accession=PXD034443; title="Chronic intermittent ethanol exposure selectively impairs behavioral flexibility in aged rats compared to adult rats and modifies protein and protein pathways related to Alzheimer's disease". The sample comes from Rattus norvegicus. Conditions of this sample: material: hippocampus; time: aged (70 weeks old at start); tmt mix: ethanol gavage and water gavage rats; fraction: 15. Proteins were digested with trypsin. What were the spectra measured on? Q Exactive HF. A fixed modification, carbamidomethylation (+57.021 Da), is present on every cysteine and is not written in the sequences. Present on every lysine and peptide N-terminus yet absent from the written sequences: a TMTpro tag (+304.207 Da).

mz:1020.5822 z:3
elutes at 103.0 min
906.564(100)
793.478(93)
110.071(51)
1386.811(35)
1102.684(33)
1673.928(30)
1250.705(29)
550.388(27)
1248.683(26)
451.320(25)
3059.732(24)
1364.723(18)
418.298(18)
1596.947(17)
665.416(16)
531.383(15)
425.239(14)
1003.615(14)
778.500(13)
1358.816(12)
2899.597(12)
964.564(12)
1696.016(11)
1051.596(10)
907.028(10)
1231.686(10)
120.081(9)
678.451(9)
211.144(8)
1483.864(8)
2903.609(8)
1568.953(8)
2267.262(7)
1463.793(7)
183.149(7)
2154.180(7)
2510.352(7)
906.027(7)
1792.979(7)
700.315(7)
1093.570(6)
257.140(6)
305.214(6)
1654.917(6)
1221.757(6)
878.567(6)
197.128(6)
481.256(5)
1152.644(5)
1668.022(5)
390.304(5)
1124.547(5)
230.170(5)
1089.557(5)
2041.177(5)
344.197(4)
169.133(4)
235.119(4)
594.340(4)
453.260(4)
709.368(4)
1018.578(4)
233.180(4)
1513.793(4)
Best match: LLFDIPVFHPLVDPTSGELDVK
ID confidence: almost certain
Elemental formula: C132[13C]14H229N27[15N]4O39; Monoisotopic mass: 3058.7240 Da; Mass error: +0.2 ppm; Bonds covered: 19 of 21; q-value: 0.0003; Source protein: AKT-interacting protein (Aktip, Q5FVH4); Protein positions: 140-161; Organism: Rattus norvegicus; Observed mass: 3058.725 Da; Stretches of unproven order: F8-H9, G17-E18
Peak identities:
906.564: b5
793.478: b4
110.071: Imm-H
1386.811: b9
1102.684: b7
1673.928: y13
550.388: y2
451.320: y1
3059.732: precursor
1364.723: y10
418.298: b1
1596.947: b11
665.416: y3
531.383: b2
425.239: internal DIPV
1003.615: b6
778.500: y4
1358.816: a9
964.564: y6
1696.016: b12
1051.596: y7
1231.686: y9-H2O
120.081: Imm-F
678.451: b3
211.144: internal IP
1483.864: b10
1568.953: a11
2267.262: y18
1463.793: y11
183.149: internal IP-CO
2154.180: y17
2510.352: b20
906.027: b13++
1792.979: y14-H2O
305.214: intact tag
878.567: a5
197.128: internal PV
481.256: internal PVFH
1152.644: y8
1668.022: a12
390.304: a1
344.197: internal PVF
169.133: internal PV-CO
235.119: internal HP